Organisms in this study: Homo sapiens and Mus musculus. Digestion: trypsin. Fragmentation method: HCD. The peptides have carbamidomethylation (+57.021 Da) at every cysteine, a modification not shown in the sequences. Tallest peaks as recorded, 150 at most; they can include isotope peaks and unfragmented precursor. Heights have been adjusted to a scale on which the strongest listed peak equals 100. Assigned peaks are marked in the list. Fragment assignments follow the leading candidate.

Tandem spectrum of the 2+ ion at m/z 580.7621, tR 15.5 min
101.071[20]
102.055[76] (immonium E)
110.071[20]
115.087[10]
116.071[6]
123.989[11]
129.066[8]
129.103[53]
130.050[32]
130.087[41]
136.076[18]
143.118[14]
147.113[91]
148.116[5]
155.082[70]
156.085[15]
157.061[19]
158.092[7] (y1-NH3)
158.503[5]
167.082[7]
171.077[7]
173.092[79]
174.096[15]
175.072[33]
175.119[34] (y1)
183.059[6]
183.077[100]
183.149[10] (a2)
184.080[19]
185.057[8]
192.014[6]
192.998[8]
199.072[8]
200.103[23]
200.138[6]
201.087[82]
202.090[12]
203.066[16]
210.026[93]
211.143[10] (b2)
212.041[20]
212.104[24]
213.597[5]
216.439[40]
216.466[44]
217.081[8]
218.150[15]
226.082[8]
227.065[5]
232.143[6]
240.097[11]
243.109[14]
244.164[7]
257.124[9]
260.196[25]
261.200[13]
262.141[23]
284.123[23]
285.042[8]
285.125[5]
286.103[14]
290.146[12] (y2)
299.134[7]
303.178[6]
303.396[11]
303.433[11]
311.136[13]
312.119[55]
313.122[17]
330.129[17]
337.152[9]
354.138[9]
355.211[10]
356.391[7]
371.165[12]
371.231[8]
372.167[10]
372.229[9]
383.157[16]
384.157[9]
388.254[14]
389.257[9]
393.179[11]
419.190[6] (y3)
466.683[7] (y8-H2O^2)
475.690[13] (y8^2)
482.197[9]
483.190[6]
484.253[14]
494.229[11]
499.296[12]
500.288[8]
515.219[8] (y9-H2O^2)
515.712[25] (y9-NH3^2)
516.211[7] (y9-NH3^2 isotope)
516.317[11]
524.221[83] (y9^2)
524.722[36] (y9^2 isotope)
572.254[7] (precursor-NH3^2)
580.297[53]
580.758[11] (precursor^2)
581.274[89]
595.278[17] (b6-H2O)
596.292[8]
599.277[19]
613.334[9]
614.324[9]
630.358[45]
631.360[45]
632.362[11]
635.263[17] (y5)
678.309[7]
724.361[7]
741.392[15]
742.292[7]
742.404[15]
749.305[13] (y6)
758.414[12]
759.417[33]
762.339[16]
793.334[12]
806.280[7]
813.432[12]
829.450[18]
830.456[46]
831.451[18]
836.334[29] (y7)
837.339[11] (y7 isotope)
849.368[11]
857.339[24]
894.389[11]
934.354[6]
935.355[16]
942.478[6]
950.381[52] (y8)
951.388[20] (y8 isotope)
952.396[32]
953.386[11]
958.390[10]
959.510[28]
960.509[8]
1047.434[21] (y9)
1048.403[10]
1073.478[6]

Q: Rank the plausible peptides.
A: IPNSNSEEDR
Conf.: 99%